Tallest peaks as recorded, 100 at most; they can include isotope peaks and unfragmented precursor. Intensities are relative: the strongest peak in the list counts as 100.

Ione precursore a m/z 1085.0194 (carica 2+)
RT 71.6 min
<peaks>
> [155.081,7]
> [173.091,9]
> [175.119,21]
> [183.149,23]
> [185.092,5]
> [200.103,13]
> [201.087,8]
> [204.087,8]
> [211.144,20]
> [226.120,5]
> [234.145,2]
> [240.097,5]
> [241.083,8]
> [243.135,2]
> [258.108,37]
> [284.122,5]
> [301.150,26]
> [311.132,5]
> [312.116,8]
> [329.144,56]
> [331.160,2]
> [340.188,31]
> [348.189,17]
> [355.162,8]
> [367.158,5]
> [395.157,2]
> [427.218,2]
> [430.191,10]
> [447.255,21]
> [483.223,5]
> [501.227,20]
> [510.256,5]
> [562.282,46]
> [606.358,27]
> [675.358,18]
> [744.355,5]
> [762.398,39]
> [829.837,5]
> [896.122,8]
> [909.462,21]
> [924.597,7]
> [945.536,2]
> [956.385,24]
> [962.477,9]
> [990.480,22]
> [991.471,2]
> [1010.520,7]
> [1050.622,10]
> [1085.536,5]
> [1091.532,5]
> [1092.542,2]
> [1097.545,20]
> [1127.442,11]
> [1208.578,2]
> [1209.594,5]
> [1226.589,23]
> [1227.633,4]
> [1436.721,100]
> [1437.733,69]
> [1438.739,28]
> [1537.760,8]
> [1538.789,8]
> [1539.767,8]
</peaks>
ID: TAQEAMTPIESTFSLDVNSK [high]
PTMs: none | Elemental formula: C92H149N23O35S | Mass error: -3.0 ppm | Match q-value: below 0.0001
Annotation: 234.145 is y(2); 348.189 is y(3); 447.255 is y(4); 562.282 is y(5); 675.358 is y(6); 762.398 is y(7); 909.462 is y(8); 1010.520 is y(9); 1097.545 is y(10); 1226.589 is y(11); 1436.721 is y(13); 1537.760 is y(14); 173.091 is b(2); 301.150 is b(3); 430.191 is b(4); 501.227 is b(5); 331.160 is y(3)-NH3; 1208.578 is y(11)-H2O; 155.081 is b(2)-H2O; 284.122 is b(3)-NH3; 483.223 is b(5)-H2O; 183.149 is PI-CO internal; 200.103 is AQ internal; 201.087 is EA internal; 211.144 is PI internal; 240.097 is QE-H2O internal; 243.135 is IE internal; 258.108 is QE internal; 311.132 is AQE-H2O internal; 329.144 is AQE internal; 340.188 is PIE internal; 427.218 is PIES internal; 1437.733 is y(13) 13C; 1438.739 is y(13) 13C2

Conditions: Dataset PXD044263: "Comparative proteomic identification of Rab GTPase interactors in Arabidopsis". The material is from Arabidopsis thaliana. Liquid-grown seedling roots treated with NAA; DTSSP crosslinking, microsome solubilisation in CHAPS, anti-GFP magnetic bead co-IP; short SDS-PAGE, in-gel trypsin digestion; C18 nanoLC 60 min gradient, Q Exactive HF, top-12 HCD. Sample details: strain: Col-0; material: roots; treatment: naphthyl acetic acid; dose: 5 µM; time: 3 days after treatment (17 days growth); medium: 0.3x Murashige and Skoog, 1% sucrose, liquid; extract: anti-GFP co-immunoprecipitation of crosslinked microsomes. Proteins were cut into peptides with trypsin.